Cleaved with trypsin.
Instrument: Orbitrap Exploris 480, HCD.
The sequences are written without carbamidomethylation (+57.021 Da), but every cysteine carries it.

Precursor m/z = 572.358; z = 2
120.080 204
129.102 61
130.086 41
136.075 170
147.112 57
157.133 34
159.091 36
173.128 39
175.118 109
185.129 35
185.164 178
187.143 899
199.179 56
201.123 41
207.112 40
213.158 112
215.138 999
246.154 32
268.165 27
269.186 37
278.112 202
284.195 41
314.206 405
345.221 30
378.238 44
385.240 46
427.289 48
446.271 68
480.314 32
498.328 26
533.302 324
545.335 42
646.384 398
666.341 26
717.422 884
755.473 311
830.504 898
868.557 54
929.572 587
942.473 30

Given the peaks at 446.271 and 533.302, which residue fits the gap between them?
Gap of 87.031 observed, consistent with residue mass 87.032 for serine (S).

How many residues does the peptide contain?
A total of 11 residues.

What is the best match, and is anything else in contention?
1. TLVIALSTVAR: 99%

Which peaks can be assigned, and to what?
m/z 215.14: b2
m/z 187.14: a2
m/z 830.50: y8
m/z 717.42: y7
m/z 929.57: y9
m/z 314.21: b3
m/z 646.38: y6
m/z 533.30: y5
m/z 185.16: int. LV-CO
m/z 213.16: int. LV
m/z 175.12: y1
m/z 446.27: y4
m/z 427.29: b4
m/z 385.24: int. IALS
m/z 284.20: int. VIA
m/z 201.12: int. LS
m/z 173.13: int. LS-CO
m/z 185.13: int. IA
m/z 157.13: int. IA-CO
m/z 246.15: y2
m/z 480.31: b5-H2O
m/z 345.22: y3
m/z 498.33: b5

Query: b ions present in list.
b2, b3, b4 and b5.